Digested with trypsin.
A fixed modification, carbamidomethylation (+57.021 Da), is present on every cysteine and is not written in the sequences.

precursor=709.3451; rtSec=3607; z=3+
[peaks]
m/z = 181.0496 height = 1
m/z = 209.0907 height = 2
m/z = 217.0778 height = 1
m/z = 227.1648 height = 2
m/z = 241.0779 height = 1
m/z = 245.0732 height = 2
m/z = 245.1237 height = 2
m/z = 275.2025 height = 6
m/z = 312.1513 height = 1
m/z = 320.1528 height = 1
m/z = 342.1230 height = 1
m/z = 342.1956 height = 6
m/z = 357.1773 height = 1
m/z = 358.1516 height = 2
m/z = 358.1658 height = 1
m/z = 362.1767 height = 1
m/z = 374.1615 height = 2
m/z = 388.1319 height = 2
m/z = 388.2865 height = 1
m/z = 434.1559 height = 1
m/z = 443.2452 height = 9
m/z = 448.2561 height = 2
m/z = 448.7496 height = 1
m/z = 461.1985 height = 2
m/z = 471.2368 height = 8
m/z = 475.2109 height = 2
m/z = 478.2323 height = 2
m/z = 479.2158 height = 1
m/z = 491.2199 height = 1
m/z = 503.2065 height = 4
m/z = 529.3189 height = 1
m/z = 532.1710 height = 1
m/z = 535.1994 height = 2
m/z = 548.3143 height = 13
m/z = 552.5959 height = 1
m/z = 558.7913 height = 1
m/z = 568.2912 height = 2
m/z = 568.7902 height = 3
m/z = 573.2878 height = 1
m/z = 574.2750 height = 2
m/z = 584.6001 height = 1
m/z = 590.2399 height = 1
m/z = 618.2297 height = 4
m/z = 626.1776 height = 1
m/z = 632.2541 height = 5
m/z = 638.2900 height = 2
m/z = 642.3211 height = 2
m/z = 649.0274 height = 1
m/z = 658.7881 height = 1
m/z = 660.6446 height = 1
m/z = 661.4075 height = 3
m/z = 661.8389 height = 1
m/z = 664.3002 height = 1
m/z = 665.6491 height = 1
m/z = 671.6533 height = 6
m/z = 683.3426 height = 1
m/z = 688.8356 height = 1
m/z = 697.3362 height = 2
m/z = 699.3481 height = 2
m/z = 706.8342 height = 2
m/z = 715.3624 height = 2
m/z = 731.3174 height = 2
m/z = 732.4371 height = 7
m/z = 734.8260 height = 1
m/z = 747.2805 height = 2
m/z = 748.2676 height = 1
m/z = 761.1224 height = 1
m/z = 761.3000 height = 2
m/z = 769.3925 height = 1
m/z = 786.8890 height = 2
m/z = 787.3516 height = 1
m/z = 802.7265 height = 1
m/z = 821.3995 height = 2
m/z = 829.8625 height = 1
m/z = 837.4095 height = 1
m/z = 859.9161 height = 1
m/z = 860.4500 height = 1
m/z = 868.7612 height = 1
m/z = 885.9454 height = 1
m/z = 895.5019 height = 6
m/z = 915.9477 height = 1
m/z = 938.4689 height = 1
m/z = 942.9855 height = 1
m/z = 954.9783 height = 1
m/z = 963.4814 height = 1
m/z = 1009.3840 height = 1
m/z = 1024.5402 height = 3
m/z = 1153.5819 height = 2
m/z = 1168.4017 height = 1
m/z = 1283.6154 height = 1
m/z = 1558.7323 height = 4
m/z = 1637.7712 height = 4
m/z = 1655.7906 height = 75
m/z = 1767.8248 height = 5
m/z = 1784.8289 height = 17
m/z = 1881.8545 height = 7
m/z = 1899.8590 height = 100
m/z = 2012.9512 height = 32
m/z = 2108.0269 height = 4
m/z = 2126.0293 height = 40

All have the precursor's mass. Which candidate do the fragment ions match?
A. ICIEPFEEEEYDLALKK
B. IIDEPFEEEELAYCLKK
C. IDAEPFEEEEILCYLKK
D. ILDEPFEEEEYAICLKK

D, that is, ILDEPFEEEEYAICLKK. Series b and y, matched ions: 3 for A, 16 for B, 3 for C and 18 for D.

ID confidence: high
Peak identities:
* 275.2025 = y2
* 388.2865 = y3
* 548.3143 = y4
* 661.4075 = y5
* 732.4371 = y6
* 895.5019 = y7
* 448.2561 = y7++
* 1024.5402 = y8
* 1153.5819 = y9
* 1558.7323 = y12
* 1655.7906 = y13
* 1784.8289 = y14
* 1899.8590 = y15
* 2012.9512 = y16
* 671.6533 = y16+++
* 342.1956 = b3
* 471.2368 = b4
* 568.2912 = b5
* 715.3624 = b6
* 568.7902 = y9-NH3++
* 697.3362 = y11-H2O++
* 1637.7712 = y13-H2O
* 1767.8248 = y14-NH3
* 1881.8545 = y15-H2O
* 443.2452 = a4
* 2126.0293 = p
* 217.0778 = int. DE-CO
* 245.0732 = int. DE
* 388.1319 = int. EEE
* 503.2065 = int. EPFE
* 535.1994 = int. FEEE
* 632.2541 = int. PFEEE